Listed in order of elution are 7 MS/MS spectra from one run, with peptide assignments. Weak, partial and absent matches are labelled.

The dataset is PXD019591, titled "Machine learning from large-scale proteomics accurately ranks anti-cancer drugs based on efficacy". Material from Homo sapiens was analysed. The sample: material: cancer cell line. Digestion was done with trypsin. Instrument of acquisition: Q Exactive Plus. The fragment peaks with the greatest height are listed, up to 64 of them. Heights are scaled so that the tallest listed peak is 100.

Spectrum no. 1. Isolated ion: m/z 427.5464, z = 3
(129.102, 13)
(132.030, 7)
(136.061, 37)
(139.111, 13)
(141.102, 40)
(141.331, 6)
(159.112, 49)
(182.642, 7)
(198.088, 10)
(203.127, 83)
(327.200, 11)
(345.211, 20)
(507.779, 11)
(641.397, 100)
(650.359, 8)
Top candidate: S[+79.9663]VASSQPAKPTK
Probability correct: 60%
Alternatives: SVAS[+79.9663]SQPAKPTK, 20%; SVASS[+79.9663]QPAKPTK, 10%
Localization is not certain.
Matched peaks (first sequence): 345.211 [y3], 641.397 [y6], 507.779 [y10(2+)], 129.102 [y1-18], 327.200 [y3-18]

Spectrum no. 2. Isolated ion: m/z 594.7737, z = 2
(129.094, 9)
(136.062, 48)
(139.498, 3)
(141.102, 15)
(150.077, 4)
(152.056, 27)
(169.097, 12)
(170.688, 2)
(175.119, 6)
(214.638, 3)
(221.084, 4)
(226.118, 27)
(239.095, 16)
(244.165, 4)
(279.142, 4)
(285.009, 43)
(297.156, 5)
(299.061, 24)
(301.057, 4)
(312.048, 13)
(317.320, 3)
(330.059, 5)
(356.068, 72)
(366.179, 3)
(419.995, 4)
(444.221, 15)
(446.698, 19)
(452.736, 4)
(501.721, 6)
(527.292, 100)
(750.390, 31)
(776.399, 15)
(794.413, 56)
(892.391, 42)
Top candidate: APQPTS[+79.9663]PPASR
Probability correct: 75%
Alternatives: APQPT[+79.9663]SPPASR, 15%
Localization is not certain.
Matched peaks (first sequence): 175.119 [y1], 527.292 [y5], 892.391 [y8], 446.698 [y8(2+)], 169.097 [b2], 297.156 [b3], 794.413 [y8-98], 501.721 [y9-18(2+)], 279.142 [b3-18], 141.102 [a2], 226.118 [int. PQ]

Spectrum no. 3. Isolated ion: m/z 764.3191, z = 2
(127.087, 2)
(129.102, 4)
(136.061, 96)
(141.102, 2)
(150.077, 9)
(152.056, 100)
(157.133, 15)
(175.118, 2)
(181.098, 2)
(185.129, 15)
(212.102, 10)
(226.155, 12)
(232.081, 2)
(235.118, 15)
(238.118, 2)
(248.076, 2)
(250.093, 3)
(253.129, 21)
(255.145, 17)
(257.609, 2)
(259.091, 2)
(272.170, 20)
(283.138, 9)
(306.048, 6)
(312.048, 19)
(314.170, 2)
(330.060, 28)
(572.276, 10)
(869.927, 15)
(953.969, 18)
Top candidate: ALEEGDGSVSGSS[+79.9663]PR
Probability correct: 65%
Alternatives: ALEEGDGSVS[+79.9663]GSSPR, 15%; ALEEGDGSVSGS[+79.9663]SPR, 10%
Localization is not certain.
Matched peaks (first sequence): 175.118 [y1], 272.170 [y2], 185.129 [b2], 314.170 [b3], 255.145 [y2-17], 572.276 [y6-98], 157.133 [a2]

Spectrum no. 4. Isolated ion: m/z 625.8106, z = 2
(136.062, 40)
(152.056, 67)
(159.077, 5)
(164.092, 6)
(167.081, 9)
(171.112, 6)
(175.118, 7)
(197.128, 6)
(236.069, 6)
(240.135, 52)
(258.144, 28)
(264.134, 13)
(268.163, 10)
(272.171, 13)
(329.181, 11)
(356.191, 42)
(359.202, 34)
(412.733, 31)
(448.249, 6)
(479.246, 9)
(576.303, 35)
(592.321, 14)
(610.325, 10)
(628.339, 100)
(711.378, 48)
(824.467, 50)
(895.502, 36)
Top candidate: ASVALT[+79.9663]PTAPSR
Probability correct: 99%
Modified residues: phosphorylation on T6
Formula: C50H88N15O20P
Precursor mass error: -0.1 ppm
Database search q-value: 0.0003
Matched peaks: 175.118 [y1], 359.202 [y3], 628.339 [y6], 159.077 [b2], 258.144 [b3], 329.181 [b4], 610.325 [y6-18], 711.378 [y7-98], 356.191 [y7-98(2+)], 824.467 [y8-98], 412.733 [y8-98(2+)], 895.502 [y9-98], 448.249 [y9-98(2+)], 240.135 [b3-18], 171.112 [int. VA]

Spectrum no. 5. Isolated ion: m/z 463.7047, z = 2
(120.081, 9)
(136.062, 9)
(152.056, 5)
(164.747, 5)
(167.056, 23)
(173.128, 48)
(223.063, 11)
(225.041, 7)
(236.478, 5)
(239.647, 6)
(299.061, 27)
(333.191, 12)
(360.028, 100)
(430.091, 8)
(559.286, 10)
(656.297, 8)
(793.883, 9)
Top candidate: SIS[+79.9663]PEWK
Probability correct: 50%
Alternatives: S[+79.9663]ISPEWK, 40%
Localization is not certain.
Matched peaks (first sequence): 333.191 [y2], 559.286 [y4], 173.128 [a2]

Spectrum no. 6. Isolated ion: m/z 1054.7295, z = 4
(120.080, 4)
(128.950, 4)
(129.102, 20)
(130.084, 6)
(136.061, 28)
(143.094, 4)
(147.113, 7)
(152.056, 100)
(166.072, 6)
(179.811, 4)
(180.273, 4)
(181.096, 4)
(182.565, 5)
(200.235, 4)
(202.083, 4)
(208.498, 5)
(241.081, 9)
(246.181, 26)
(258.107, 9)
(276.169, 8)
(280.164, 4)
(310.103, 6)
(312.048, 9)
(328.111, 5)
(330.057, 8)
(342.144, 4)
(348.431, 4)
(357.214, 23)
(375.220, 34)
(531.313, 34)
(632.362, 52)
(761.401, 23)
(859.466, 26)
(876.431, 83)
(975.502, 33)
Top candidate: FKVQGEAVSNIQENTQT[+79.9663]PTVQEESEEEEVDETGVEVK
Probability correct: 40%
Alternatives: FKVQGEAVSNIQENTQTPTVQEES[+79.9663]EEEEVDETGVEVK, 15%; FKVQGEAVS[+79.9663]NIQENTQTPTVQEESEEEEVDETGVEVK, 10%; FKVQGEAVSNIQENT[+79.9663]QTPTVQEESEEEEVDETGVEVK, 10%
Localization is not certain.
Matched peaks (first sequence): 147.113 [y1], 246.181 [y2], 375.220 [y3], 531.313 [y5], 632.362 [y6], 761.401 [y7], 876.431 [y8], 975.502 [y9], 276.169 [b2], 859.466 [b8], 129.102 [y1-18], 130.084 [y1-17], 357.214 [y3-18], 202.083 [int. SN], 258.107 [int. QE], 120.080 [Imm-F]

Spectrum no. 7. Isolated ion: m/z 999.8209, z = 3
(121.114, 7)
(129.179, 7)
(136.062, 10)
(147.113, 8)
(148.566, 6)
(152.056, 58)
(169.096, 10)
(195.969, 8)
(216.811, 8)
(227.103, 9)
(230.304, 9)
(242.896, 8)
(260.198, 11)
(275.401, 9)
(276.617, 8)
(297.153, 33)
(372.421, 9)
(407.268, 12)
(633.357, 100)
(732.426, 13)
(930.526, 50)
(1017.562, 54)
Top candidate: VSES[+79.9663]PSPVTTNTPAQFASVSPTVPEFLK
Probability correct: 20%
Alternatives: VSESPS[+79.9663]PVTTNTPAQFASVSPTVPEFLK, 20%; VSESPSPVTTNT[+79.9663]PAQFASVSPTVPEFLK, 15%; VSESPSPVTTNTPAQFAS[+79.9663]VSPTVPEFLK, 15%
Localization is not certain.
Matched peaks (first sequence): 147.113 [y1], 260.198 [y2], 407.268 [y3], 633.357 [y5], 732.426 [y6], 930.526 [y8], 1017.562 [y9], 169.096 [b2-18], 227.103 [int. PE], 297.153 [int. PAQ]